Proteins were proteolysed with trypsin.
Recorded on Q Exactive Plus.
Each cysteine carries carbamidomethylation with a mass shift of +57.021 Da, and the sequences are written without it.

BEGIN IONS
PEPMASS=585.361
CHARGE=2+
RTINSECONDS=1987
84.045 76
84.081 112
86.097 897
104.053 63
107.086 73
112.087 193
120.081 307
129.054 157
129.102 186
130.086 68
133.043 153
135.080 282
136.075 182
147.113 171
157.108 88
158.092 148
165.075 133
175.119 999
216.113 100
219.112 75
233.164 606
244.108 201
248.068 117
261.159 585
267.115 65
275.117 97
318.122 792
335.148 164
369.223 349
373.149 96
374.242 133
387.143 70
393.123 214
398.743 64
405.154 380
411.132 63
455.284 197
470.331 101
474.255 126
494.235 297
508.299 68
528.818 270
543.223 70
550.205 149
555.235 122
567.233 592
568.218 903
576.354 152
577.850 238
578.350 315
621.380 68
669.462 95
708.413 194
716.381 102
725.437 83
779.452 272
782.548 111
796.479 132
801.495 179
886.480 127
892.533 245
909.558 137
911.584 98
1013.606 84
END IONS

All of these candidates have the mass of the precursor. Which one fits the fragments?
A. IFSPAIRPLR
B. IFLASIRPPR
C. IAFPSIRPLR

Which one? B, IFLASIRPPR. Matched b and y ions stand at 5 for A, 11 for B and 2 for C.

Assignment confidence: very strong
Peak identities:
mz,ion
86.10,Imm-L/I
112.09,Imm-R-NH3
120.08,Imm-F
157.11,y1-H2O
158.09,y1-NH3
175.12,y1
233.16,a2
261.16,b2
369.22,y3
374.24,b3
398.74,y7²⁺
455.28,y8²⁺
508.30,y4-NH3
528.82,y9²⁺
576.35,prec-H2O²⁺
621.38,y5-NH3
708.41,y6-NH3
725.44,y6
779.45,y7-NH3
796.48,y7
801.50,b7
892.53,y8-NH3
909.56,y8